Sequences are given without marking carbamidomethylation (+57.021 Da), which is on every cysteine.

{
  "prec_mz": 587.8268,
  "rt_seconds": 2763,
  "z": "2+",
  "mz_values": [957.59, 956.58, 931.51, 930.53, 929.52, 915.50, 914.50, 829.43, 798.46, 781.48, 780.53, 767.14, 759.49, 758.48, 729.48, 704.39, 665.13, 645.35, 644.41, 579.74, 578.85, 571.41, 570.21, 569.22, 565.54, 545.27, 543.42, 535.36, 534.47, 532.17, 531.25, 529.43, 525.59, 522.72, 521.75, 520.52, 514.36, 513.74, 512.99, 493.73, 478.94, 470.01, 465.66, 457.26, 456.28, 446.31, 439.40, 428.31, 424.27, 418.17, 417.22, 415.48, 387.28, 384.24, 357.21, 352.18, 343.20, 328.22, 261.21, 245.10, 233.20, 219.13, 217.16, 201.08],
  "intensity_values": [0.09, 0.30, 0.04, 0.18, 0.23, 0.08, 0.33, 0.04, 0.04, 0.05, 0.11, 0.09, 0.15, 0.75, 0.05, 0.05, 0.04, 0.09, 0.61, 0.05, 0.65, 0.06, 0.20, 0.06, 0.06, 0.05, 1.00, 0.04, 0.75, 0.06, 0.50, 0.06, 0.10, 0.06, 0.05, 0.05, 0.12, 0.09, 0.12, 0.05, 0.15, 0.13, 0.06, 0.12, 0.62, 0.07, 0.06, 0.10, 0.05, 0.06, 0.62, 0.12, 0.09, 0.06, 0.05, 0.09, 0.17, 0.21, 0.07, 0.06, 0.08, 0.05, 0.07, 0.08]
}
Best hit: FLGKVVNPTEA, probability 99%
Molecular formula: C54H87N13O16
Share of listed intensity explained: 57%
Bonds covered: 8 of 10
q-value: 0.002
From protein: Thyroxine-binding globulin (SERPINA7, P05543)
Location: 405-415
Species: Homo sapiens
Observed mass: 1173.639 Da
Marked peaks:
- 201.08: y2-H2O
- 219.13: y2
- 233.20: a2
- 261.21: b2
- 417.22: y4
- 418.17: y4+i
- 428.31: b4-H2O
- 446.31: b4
- 478.94: b9(2+)
- 514.36: y10(2+)
- 531.25: y5
- 532.17: y5+i
- 543.42: b10(2+)
- 545.27: b5
- 578.85: prec-H2O(2+)
- 644.41: b6
- 645.35: b6+i
- 729.48: y7
- 758.48: b7
- 759.49: b7+i
- 914.50: y9
- 915.50: y9+i
- 956.58: b9
- 957.59: b9+i

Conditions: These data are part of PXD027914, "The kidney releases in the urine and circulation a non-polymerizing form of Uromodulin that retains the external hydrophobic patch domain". The analysed material came from Homo sapiens. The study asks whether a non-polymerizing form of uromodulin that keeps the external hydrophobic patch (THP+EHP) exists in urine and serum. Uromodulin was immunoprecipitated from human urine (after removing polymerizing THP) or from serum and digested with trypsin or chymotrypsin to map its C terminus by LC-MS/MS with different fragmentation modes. Sample conditions: method: Orbitrap Fusion Lumos, chymotrypsin digest, CID. Protease used: chymotrypsin. The data were collected using CID fragmentation. Low-resolution MS/MS; allow 0.5 m/z on fragment masses.